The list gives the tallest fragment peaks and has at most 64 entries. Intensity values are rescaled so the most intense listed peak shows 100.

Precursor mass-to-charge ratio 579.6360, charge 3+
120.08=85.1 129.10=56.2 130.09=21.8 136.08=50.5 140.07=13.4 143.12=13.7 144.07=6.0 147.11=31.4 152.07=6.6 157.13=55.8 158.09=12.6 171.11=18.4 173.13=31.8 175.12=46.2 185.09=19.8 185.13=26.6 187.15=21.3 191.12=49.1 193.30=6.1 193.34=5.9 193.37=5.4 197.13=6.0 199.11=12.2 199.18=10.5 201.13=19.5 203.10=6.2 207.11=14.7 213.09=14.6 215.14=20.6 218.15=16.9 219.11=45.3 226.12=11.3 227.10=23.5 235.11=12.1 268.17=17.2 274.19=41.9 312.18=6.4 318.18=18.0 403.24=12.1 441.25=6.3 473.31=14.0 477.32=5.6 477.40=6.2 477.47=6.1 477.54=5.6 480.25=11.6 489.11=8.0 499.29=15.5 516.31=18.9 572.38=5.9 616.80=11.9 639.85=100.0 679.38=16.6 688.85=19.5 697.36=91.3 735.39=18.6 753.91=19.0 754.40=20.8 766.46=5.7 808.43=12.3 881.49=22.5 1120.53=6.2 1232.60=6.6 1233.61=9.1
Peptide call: ETIDSRVQEYLEVR
Probability correct: 99%
Modified residues: none | Elemental formula: C74H121N21O27 | Theoretical neutral mass: 1735.8741 Da | Explained intensity: 37% | Bond coverage: 9 of 13 | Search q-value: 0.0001 | Organism: Homo sapiens | Observed mass: 1735.886 Da
Labelled peaks:
136.08: imm Y
158.09: y1-17
175.12: y1
203.10: a2
213.09: b2-18
274.19: y2
403.24: y3
499.29: y4-17
516.31: y4
639.85: y10^2
679.38: y5
688.85: y11-17^2
697.36: y11^2
753.91: y12^2
754.40: y12^2 iso1
808.43: y6

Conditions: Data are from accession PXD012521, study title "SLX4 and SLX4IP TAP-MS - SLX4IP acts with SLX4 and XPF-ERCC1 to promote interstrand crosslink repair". Sample source (organism): Homo sapiens. The sample: strain: HEK293T; material: cells; genotype: stable expression of C-terminal SFB-tagged SLX4IP; treatment: untreated; extract: tandem affinity purification (streptavidin and S-protein beads). Digestion: trypsin. Acquisition: HCD on Q Exactive.